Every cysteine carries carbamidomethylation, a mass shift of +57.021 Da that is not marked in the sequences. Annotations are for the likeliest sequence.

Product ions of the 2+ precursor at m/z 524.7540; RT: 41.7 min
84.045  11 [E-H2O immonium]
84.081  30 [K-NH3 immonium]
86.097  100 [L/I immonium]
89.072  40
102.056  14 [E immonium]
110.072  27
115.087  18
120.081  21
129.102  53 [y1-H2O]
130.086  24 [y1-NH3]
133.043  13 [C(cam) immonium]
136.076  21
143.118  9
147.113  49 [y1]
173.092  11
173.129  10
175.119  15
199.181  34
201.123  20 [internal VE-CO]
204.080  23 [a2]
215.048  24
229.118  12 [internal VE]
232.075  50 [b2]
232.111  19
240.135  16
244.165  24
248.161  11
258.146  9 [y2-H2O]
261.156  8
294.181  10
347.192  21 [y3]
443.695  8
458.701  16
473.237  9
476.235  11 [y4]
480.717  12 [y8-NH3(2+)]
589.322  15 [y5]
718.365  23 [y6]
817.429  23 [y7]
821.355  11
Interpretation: ACVEIEAEK (99%)
PTMs: only the fixed ones | Formula: C43H73N11O17S | Intensity explained: 59% | Backbone bonds with an ion: 6 of 8 | Protein match: Signal recognition particle subunit SRP72 (srpa-72, P91240) | Protein positions: 178-186 | Measured neutral mass: 1047.493 Da

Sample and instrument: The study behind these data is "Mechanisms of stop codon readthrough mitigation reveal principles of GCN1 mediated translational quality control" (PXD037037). The study covers Caenorhabditis elegans and Homo sapiens. The digestion used trypsin. MS/MS on Q Exactive HF, fragmentation by HCD.